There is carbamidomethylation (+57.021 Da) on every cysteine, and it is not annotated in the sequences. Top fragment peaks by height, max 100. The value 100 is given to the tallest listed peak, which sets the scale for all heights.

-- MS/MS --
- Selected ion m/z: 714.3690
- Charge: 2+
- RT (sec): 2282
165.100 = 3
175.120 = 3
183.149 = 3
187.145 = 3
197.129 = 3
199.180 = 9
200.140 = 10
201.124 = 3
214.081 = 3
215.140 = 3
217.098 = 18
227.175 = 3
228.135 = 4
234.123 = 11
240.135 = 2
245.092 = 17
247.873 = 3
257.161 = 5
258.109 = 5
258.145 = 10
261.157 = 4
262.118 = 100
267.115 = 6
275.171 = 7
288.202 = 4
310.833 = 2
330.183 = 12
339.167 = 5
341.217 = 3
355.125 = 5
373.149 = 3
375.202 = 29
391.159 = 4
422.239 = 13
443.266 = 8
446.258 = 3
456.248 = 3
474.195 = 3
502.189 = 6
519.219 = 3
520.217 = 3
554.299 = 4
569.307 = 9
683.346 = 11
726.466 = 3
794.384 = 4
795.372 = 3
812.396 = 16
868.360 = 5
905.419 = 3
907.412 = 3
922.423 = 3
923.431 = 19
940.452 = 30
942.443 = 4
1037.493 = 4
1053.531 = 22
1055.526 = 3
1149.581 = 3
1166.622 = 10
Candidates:
1) FNLLQENFFQK | confident
PTMs: none
Calculated monoisotopic mass: 1426.7245 Da
Backbone bonds with an ion: 8 of 10
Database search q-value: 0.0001
Assigned peaks:
| m/z | ion |
|---|---|
| 199.180 | internal LL-CO |
| 200.140 | internal NL-CO |
| 227.175 | internal LL |
| 228.135 | internal NL |
| 234.123 | a2+ |
| 245.092 | b2-NH3+ |
| 257.161 | y2-H2O+ |
| 258.109 | internal QE |
| 258.145 | y2-NH3+ |
| 262.118 | b2+ |
| 275.171 | y2+ |
| 341.217 | internal NLL |
| 373.149 | internal ENF-H2O |
| 375.202 | b3+ |
| 391.159 | internal ENF |
| 422.239 | y3+ |
| 519.219 | internal QENF |
| 569.307 | y4+ |
| 683.346 | y5+ |
| 794.384 | y6-H2O+ |
| 795.372 | y6-NH3+ |
| 812.396 | y6+ |
| 923.431 | y7-NH3+ |
| 940.452 | y7+ |
| 1053.531 | y8+ |
| 1166.622 | y9+ |

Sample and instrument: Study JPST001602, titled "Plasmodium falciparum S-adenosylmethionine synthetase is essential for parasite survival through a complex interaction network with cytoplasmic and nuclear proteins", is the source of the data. Biotin labelling (50 µM); streptavidin bead enrichment; SP3 tryptic digestion; nanoLC on HSS-T3 C18 with a 40-min gradient; Orbitrap Exploris 480 positive-mode DDA Top10; label-free quantification in MaxQuant; three technical replicates. Sample conditions: organism: Plasmodium falciparum; strain: NF54; extract: streptavidin pull-down of biotinylated proteins; method: nanoLC-MS/MS Orbitrap Exploris 480 DDA positive mode. Protein digestion was performed with trypsin. For these spectra the fragmentation method was HCD.